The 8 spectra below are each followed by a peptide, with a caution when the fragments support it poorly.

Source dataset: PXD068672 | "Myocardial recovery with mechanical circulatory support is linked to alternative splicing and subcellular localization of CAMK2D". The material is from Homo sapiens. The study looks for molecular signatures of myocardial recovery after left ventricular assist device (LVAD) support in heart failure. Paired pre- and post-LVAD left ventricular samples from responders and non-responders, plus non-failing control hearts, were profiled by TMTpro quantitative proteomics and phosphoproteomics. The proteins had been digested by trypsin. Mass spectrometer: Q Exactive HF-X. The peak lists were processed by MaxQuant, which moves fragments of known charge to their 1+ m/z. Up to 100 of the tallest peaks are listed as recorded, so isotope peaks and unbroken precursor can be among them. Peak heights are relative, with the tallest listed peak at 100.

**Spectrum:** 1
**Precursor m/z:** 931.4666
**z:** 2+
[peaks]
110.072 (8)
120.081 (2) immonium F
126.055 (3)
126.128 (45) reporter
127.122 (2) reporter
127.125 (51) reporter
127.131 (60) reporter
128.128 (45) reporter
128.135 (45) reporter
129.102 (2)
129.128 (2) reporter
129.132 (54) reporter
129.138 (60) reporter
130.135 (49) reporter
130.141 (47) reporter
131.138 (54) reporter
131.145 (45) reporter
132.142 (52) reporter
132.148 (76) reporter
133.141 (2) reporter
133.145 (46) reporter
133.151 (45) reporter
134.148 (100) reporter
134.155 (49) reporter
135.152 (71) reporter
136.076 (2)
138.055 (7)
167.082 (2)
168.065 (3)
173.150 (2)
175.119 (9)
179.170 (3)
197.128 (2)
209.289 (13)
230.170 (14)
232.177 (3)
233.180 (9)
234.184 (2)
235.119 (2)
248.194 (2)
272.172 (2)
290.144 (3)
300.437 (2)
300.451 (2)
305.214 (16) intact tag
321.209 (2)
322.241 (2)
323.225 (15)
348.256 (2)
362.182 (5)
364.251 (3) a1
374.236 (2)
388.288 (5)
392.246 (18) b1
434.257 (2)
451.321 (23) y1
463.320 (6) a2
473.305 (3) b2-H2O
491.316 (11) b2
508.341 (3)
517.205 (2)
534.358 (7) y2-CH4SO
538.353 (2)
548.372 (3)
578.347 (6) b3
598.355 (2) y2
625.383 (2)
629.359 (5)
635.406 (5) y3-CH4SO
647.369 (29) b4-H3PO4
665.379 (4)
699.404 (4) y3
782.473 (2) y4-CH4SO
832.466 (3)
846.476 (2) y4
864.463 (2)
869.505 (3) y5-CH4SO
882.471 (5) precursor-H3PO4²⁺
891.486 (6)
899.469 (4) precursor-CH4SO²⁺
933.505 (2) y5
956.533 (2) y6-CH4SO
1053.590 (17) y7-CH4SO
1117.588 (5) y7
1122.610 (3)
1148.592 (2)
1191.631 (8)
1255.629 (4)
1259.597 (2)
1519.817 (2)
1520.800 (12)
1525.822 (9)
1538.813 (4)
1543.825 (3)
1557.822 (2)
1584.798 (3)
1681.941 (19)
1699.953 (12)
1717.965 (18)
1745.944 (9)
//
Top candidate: [TMTpro]-SVSS[Phospho]PSSFTM[Oxidation]K[TMTpro]
Probability correct: 90%
Close rivals: [TMTpro]-SVSSPS[Phospho]SFTM[Oxidation]K[TMTpro] - 5%

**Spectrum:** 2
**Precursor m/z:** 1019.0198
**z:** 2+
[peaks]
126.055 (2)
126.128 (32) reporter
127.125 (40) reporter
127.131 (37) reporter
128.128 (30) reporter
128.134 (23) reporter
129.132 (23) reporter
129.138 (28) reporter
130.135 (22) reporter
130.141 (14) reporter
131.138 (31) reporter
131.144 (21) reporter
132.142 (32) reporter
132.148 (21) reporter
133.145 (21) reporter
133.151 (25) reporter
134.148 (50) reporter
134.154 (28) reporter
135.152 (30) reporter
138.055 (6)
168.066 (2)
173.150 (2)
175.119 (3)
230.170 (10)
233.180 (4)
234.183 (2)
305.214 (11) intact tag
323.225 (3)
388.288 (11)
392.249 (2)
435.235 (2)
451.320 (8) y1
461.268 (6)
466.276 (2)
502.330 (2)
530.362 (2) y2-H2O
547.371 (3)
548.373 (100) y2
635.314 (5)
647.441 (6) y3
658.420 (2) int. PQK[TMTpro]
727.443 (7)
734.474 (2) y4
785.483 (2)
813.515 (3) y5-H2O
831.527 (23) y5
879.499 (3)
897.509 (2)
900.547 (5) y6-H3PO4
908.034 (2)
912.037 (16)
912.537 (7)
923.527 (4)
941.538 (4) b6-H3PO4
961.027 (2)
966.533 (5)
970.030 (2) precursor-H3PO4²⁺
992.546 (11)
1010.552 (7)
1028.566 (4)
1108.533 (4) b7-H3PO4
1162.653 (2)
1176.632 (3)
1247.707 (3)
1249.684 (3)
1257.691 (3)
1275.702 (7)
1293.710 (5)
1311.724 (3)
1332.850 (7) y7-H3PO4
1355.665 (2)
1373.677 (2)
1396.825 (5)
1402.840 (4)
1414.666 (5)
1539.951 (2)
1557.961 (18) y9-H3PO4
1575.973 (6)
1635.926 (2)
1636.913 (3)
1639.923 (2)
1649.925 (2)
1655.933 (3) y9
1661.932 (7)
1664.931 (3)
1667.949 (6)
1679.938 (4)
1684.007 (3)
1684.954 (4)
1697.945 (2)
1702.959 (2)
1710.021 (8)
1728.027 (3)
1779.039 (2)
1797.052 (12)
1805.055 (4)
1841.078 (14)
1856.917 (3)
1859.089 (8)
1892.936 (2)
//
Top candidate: [Acetyl]-ATS[Phospho]PQK[TMTpro]S[Phospho]PSVPK[TMTpro]
Probability correct: 80%
Close rivals: [Acetyl]-AT[Phospho]SPQK[TMTpro]S[Phospho]PSVPK[TMTpro] - 15%

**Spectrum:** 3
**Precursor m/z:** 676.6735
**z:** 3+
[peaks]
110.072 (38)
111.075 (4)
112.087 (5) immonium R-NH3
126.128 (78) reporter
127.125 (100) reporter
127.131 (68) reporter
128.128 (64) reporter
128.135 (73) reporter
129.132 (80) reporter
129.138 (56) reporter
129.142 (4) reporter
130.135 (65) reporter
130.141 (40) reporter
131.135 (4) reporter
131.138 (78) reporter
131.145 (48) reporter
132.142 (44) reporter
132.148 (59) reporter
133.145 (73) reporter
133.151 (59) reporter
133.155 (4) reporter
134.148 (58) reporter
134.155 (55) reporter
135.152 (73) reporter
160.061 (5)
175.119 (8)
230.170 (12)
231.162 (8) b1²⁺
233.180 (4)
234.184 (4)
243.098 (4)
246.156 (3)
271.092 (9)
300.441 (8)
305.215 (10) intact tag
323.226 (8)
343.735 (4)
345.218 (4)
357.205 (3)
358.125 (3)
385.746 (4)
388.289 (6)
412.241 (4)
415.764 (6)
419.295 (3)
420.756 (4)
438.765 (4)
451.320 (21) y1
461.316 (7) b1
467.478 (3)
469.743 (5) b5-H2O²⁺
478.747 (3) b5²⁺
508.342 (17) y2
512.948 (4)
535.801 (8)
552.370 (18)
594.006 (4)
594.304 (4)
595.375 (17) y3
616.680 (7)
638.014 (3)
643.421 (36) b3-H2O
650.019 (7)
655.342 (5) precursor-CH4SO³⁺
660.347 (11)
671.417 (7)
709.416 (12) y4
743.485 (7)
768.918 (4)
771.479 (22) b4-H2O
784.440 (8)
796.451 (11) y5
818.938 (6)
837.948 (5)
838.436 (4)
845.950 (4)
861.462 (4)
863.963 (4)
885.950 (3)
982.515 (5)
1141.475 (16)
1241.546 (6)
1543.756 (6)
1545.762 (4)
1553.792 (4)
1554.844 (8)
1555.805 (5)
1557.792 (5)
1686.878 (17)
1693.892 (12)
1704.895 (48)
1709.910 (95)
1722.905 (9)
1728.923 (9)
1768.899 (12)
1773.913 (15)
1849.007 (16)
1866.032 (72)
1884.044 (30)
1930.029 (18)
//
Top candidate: [TMTpro]-RLSQS[Phospho]M[Oxidation]ESNSGK[TMTpro]
Probability correct: 70%
Close rivals: [TMTpro]-RLS[Phospho]QSM[Oxidation]ESNSGK[TMTpro] - 25%

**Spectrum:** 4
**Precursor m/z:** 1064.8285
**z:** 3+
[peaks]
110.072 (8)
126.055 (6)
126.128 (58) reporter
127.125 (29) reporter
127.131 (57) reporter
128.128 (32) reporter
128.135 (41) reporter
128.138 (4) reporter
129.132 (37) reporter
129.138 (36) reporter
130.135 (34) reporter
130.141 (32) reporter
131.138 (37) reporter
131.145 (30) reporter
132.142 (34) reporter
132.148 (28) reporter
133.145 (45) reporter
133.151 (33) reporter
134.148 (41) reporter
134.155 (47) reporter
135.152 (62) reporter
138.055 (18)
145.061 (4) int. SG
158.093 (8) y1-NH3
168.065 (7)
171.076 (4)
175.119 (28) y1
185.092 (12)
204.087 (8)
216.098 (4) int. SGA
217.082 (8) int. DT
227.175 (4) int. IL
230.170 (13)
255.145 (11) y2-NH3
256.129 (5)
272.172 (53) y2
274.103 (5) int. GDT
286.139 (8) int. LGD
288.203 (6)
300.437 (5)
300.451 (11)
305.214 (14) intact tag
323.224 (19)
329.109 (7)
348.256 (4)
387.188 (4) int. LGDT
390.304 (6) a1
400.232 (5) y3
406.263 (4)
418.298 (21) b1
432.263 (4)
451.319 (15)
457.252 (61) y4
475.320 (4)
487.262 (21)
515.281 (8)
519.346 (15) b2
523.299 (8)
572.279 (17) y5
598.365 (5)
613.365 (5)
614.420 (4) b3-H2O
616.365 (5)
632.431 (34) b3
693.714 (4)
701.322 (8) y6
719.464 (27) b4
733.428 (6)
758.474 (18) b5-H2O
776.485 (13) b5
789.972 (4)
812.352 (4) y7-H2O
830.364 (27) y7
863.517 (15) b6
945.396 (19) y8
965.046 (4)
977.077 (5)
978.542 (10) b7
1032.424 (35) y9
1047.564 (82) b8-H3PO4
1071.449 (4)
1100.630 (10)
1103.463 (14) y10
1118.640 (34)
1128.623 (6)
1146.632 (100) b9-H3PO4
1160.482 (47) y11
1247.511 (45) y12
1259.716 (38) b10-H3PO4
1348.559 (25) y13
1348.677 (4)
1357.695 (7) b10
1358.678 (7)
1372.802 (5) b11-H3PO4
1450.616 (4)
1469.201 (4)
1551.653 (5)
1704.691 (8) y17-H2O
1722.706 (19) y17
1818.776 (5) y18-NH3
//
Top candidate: [TMTpro]-LTLSGSDS[Phospho]VILGDTTTSGASDEEDGQPR
Probability correct: 99%

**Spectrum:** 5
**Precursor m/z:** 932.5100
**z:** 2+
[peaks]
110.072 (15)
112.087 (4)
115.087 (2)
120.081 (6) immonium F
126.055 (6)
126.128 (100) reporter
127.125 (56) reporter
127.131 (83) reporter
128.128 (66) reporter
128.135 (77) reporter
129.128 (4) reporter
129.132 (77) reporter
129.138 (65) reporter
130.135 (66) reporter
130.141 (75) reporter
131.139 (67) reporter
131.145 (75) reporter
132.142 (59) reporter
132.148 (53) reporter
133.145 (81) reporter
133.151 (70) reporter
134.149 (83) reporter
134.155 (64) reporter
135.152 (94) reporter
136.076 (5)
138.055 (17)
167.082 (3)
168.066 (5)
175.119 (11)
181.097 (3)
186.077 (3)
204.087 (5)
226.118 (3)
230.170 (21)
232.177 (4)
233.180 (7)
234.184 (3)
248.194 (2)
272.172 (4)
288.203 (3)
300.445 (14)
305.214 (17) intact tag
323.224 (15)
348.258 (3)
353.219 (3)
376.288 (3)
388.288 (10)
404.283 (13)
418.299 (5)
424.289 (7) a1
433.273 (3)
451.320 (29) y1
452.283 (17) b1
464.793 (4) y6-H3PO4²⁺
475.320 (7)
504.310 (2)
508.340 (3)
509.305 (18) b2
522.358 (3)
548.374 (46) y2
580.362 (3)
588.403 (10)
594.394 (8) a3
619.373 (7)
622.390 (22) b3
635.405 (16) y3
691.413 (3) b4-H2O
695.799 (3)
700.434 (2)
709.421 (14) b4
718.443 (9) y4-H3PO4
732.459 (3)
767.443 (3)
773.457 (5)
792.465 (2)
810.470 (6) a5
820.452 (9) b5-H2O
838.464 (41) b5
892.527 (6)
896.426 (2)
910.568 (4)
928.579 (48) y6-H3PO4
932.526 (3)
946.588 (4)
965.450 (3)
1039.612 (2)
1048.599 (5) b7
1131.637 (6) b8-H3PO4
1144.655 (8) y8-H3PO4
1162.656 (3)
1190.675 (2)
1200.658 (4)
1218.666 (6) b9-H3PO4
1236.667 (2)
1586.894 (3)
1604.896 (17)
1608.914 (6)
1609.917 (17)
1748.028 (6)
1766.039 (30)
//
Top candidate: [TMTpro]-FGISEPLT[Phospho]SPK[TMTpro]
Probability correct: 95%

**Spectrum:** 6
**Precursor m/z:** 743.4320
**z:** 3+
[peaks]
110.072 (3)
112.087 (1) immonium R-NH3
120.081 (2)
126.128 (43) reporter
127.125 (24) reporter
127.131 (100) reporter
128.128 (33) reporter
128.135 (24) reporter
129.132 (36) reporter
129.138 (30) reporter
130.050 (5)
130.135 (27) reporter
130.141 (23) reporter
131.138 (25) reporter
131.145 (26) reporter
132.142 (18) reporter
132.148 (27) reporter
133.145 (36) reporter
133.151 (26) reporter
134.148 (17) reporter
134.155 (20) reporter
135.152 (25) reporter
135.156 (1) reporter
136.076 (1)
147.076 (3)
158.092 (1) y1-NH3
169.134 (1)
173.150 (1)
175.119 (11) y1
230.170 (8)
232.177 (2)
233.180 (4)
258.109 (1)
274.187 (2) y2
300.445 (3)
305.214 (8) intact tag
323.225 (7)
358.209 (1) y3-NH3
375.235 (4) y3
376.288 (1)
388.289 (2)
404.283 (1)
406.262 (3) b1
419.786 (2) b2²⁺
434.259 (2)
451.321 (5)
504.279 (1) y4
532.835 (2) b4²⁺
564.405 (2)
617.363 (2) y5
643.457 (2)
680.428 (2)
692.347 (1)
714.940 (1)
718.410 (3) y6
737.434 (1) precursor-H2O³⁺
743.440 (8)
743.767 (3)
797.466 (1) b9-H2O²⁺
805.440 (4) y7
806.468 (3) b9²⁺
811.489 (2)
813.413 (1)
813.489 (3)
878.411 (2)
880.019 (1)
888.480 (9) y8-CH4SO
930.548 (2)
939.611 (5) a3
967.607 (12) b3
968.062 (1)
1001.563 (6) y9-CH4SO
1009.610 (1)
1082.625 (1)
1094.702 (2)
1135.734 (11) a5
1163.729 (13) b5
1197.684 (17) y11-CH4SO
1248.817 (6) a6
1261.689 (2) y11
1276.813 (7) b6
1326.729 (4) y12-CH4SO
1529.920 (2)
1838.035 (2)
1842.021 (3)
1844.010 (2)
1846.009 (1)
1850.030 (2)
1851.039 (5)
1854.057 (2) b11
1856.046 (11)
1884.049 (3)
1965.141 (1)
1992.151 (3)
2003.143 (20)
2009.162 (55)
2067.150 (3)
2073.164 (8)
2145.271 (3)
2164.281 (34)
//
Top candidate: [TMTpro]-TK[TMTpro]EPVIM[Oxidation]STLETVR
Probability correct: 99%

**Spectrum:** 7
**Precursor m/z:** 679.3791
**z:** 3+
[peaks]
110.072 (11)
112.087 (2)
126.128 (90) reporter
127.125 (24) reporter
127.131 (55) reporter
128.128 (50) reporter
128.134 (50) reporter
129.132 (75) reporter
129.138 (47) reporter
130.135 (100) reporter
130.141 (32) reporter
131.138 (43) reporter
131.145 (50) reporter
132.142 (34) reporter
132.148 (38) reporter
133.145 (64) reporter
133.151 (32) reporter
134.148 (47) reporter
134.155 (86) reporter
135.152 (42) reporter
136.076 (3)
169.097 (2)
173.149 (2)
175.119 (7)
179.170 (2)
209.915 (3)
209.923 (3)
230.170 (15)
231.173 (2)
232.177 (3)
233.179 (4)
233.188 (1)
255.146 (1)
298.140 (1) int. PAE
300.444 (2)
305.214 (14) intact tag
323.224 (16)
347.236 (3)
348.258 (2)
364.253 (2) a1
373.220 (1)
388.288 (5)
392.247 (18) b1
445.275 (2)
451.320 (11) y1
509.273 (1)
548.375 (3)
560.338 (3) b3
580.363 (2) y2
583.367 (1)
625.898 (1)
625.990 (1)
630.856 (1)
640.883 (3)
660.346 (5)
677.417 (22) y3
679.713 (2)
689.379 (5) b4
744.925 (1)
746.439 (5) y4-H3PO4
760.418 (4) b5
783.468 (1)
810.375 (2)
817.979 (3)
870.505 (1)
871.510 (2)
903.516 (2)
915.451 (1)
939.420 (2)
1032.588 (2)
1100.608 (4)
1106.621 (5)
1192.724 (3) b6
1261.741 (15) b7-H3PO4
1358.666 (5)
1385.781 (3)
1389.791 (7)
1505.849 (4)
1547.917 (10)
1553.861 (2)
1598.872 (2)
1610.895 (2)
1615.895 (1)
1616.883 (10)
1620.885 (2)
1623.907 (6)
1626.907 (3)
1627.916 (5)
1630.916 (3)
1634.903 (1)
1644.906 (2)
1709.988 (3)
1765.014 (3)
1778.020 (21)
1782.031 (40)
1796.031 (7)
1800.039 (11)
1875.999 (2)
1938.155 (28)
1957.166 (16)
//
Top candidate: [TMTpro]-SPAEAK[TMTpro]S[Phospho]PEK[TMTpro]
Probability correct: 99%

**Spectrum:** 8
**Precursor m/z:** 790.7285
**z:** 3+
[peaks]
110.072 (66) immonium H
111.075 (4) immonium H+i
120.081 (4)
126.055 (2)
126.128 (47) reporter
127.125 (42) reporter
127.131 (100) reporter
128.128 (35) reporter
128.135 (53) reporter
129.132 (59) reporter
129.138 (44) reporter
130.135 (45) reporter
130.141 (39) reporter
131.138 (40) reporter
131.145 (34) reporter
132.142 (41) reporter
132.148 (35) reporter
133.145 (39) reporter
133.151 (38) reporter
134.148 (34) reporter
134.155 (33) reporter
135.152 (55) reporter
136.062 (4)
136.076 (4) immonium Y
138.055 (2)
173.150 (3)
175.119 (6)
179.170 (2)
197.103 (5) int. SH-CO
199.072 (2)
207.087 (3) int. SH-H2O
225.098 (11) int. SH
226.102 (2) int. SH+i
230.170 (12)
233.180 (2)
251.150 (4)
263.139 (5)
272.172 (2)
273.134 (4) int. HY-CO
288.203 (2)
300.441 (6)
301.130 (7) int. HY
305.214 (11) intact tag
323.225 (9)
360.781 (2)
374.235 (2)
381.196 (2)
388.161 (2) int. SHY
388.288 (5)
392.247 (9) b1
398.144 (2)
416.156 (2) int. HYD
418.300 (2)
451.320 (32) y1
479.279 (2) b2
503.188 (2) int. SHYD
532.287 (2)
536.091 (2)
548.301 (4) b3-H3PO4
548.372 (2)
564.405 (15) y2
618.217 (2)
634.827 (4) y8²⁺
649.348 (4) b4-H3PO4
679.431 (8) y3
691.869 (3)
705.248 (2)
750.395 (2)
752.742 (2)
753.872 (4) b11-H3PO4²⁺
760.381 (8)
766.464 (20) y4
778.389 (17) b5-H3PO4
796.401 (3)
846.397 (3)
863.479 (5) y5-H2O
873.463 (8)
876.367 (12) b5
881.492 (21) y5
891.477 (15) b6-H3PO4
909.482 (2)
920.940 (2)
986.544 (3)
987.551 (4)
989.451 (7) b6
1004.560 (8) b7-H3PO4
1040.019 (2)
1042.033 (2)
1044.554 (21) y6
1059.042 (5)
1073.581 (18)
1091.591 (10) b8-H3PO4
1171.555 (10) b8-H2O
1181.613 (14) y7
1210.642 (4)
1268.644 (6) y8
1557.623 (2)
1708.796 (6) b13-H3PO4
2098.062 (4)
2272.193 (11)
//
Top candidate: [TMTpro]-SSS[Phospho]TELLSHYDSDIK[TMTpro]
Probability correct: 85%
Close rivals: [TMTpro]-SSST[Phospho]ELLSHYDSDIK[TMTpro] - 10%